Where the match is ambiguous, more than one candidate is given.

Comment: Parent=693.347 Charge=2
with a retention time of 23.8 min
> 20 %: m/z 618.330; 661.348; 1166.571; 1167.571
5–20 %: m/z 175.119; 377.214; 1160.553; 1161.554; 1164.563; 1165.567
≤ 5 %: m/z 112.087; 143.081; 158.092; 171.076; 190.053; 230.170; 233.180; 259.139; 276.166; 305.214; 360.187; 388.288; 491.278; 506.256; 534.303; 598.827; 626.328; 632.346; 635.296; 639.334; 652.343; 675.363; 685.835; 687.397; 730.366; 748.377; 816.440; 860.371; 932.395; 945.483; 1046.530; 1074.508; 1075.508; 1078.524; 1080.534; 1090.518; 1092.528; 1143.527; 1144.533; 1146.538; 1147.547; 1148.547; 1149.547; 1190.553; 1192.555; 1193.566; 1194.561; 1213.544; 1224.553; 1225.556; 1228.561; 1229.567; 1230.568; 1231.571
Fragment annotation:
y1 +R	175.119
y2 +T	276.166
y3 +T	377.214
y4 +E	506.256
y5 +E	635.296
y6(2+) +K[TMTpro]	534.303
y7(2+) +E	598.827
b1 +[Acetyl]-M[Oxidation]	190.053
y1-NH3	158.092
y2-NH3	259.139
y3-NH3	360.187
b3-CH4SO	687.397
b4-CH4SO	816.440
b5-CH4SO	945.483
b6-CH4SO	1046.530
b6-H2O	1092.528
b7-H2O	1193.566
p-CH4SO(2+)	661.348
imm. R-NH3	112.087
whole tag	305.214
b7-H2O M+1	1194.561
Matches:
1. [Acetyl]-M[Oxidation]EK[TMTpro]EETTR, probability 0.90
Mods: acetylation on the N-terminus, oxidation on M1 and a TMTpro tag on K3
Chemical formula: C50[13C]7H97N13[15N]2O22S
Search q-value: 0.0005
Protein: Neuroblast differentiation-associated protein AHNAK (AHNAK, Q09666)
Position in protein: 1-8
Species: Homo sapiens
Measured neutral mass: 1384.679 Da

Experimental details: The sample originates from Homo sapiens. Proteolytic enzyme: trypsin. The peptide ions were fragmented by HCD; the mass spectrometer was Orbitrap Exploris 480.